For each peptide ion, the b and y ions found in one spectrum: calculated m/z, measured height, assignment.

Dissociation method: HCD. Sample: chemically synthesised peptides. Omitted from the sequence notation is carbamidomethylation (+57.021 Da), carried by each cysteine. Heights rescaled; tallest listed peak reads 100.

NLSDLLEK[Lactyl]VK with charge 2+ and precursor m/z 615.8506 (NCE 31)
147.113   24 <y1>
228.134   65 <b2>
246.181   10 <y2>
315.166   8 <b3>
344.716   1 <y5^2>
430.193   7 <b4>
446.297   23 <y3>
543.277   5 <b5>
558.829   1 <y9^2>
575.340   21 <y4>
656.361   1 <b6>
688.424   25 <y5>
785.404   1 <b7>
801.508   18 <y6>
916.535   32 <y7>
1003.567   100 <y8>
1116.651   1 <y9>

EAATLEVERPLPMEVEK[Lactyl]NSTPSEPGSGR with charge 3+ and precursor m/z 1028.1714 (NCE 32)
175.119   13 <y1>
201.087   8 <b2>
232.140   4 <y2>
237.127   2 <y5^2>
272.124   6 <b3>
319.172   2 <y3>
376.194   3 <y4>
393.691   9 <y8^2>
444.215   4 <y9^2>
473.247   61 <y5>
487.731   1 <y10^2>
602.289   3 <y6>
615.298   6 <b6>
689.321   6 <y7>
714.367   6 <b7>
719.374   2 <b13^2>
783.895   6 <b14^2>
786.374   100 <y8>
833.429   2 <b15^2>
843.409   3 <b8>
887.422   10 <y9>
897.951   2 <b16^2>
937.433   1 <y17^2>
974.454   30 <y10>
998.009   3 <b17^2>
999.511   11 <b9>
1149.070   1 <b20^2>
1185.074   1 <y21^2>
1209.647   21 <b11>
1288.613   1 <y12>
1406.195   1 <y25^2>
1437.741   3 <b13>
1566.783   5 <b14>
1645.766   1 <y15>
1665.852   2 <b15>
1794.894   3 <b16>
1995.010   1 <b17>

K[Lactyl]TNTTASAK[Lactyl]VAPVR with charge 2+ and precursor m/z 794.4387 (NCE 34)
175.119   18 <y1>
274.187   2 <y2>
302.171   39 <b2>
371.240   47 <y3>
416.214   22 <b3>
442.277   47 <y4>
517.262   12 <b4>
541.346   28 <y5>
741.462   28 <y6>
776.378   2 <b7>
812.499   34 <y7>
847.416   13 <b8>
899.531   91 <y8>
970.568   99 <y9>
1047.532   2 <b9>
1071.616   89 <y10>
1172.663   52 <y11>
1286.706   100 <y12>
1387.754   38 <y13>

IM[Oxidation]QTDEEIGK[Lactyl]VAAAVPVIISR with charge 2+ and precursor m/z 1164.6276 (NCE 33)
175.119   17 <y1>
261.127   12 <b2>
262.151   13 <y2>
375.235   10 <y3>
389.185   9 <b3>
488.319   11 <y4>
490.233   5 <b4>
587.388   3 <y5>
605.260   8 <b5>
684.440   100 <y6>
734.303   7 <b6>
783.509   23 <y7>
854.546   17 <y8>
863.345   9 <b7>
925.583   30 <y9>
976.429   8 <b8>
996.620   68 <y10>
1095.688   43 <y11>
1233.567   4 <b10>
1295.805   15 <y12>
1332.635   3 <b11>
1352.826   87 <y13>
1465.910   25 <y14>
1594.953   11 <y15>
1723.995   4 <y16>
1839.022   6 <y17>
1940.070   4 <y18>

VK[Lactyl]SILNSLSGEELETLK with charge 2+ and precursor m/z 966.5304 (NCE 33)
147.113   23 <y1>
260.197   13 <y2>
300.192   100 <b2>
361.245   18 <y3>
387.224   65 <b3>
490.287   12 <y4>
500.308   7 <b4>
603.371   15 <y5>
732.414   14 <y6>
861.456   9 <y7>
893.478   17 <b16^2>
918.478   30 <y8>
1005.510   49 <y9>
1118.594   18 <y10>
1205.626   35 <y11>
1319.669   49 <y12>
1432.753   46 <y13>
1545.837   10 <y14>
1632.869   33 <y15>